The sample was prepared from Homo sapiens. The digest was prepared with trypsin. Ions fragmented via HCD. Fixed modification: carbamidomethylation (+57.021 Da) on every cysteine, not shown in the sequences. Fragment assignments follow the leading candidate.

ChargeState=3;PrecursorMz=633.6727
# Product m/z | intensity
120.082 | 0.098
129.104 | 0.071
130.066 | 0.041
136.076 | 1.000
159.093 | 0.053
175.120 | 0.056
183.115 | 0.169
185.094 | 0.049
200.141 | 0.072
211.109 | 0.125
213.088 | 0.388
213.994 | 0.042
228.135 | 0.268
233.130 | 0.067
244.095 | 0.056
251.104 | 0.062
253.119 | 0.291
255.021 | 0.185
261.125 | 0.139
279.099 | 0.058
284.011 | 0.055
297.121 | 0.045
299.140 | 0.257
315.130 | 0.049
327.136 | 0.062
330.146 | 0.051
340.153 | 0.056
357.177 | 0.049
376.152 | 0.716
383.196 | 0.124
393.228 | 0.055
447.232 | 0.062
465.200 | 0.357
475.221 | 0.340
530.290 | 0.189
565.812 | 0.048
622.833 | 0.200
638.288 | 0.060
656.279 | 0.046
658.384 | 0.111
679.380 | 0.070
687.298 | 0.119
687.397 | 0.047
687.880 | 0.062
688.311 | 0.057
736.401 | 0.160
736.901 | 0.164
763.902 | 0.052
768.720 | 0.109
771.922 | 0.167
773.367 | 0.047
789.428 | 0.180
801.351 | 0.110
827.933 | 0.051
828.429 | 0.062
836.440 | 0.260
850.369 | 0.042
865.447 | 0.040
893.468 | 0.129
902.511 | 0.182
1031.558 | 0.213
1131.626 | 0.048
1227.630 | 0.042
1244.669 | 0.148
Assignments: b2 (228.135); y14²⁺ (836.440); y8 (1031.558); y10²⁺ (622.833); y4 (530.290); y7 (902.511); y6 (789.428); y13²⁺ (771.922); y12²⁺ 13C (736.901); y12²⁺ (736.401); y10 (1244.669); y15²⁺ (893.468); b2-NH3 (211.109); y5 (658.384); imm(F) (120.082); a2 (200.141); y11²⁺ (679.380); y14-NH3²⁺ 13C (828.429); y1 (175.120); b3-NH3 (340.153); y3 (393.228); y14-NH3²⁺ (827.933); int NEA (315.130); b3 (357.177); y9²⁺ (565.812); int NEA-H2O (297.121); y10-NH3 (1227.630)
Hits:
  LNEANLNVELMKHFAR (secure)
PTMs: none
Protein: N-terminal kinase-like protein (SCYL1, Q96KG9)
Species: Homo sapiens
Measured neutral mass: 1897.996 Da